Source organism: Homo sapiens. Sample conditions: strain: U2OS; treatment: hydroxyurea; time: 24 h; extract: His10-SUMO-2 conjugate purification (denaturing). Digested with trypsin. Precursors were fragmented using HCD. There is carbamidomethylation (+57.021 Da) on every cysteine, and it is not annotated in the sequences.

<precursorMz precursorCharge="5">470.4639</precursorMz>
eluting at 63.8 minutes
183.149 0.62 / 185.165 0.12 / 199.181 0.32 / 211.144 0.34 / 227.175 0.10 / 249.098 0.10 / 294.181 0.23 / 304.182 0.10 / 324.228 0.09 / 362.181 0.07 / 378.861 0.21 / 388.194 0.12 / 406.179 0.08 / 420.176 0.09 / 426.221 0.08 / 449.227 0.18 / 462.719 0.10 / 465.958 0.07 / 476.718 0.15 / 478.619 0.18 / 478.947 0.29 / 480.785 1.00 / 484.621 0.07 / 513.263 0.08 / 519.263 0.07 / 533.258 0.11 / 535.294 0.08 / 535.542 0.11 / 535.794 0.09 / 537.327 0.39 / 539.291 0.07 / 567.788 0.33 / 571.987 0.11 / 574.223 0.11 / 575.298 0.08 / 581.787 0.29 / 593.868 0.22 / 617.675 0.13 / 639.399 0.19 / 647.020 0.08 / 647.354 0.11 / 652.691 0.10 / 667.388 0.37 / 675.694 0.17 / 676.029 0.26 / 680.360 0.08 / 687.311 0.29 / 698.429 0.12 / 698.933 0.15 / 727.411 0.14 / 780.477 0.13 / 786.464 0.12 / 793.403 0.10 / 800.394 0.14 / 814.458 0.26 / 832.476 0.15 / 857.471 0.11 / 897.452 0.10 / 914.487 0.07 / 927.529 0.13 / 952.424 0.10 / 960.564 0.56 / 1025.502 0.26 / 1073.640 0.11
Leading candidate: PLLSSHFDQHLLPQRVSVFK - confident
Formula: C109H170N30O28 | Calculated mass: 2347.2801 Da | Mass error: +1.3 ppm | Bond coverage: 11 of 19 | Protein match: Zinc finger protein 687 (ZNF687, Q8N1G0) | Observed mass: 2347.283 Da
Fragment ions:
294.181  y2 +FK
960.564  y8
480.785  y8(2+)
1073.640  y9 +L
537.327  y9(2+)
593.868  y10(2+) +L
484.621  y12(3+) +QH
857.471  y14(2+) +FD
571.987  y14(3+)
617.675  y15(3+) +H
675.694  y17(3+) +SS
211.144  b2 +PL
324.228  b3 +L
897.452  b8
449.227  b8(2+)
1025.502  b9 +Q
513.263  b9(2+)
581.787  b10(2+) +H
388.194  b10(3+)
652.691  b17(3+)
183.149  a2
199.181  internal LL-28
227.175  internal LL
667.388  internal PQRVSV
676.029  y17(3+) isotope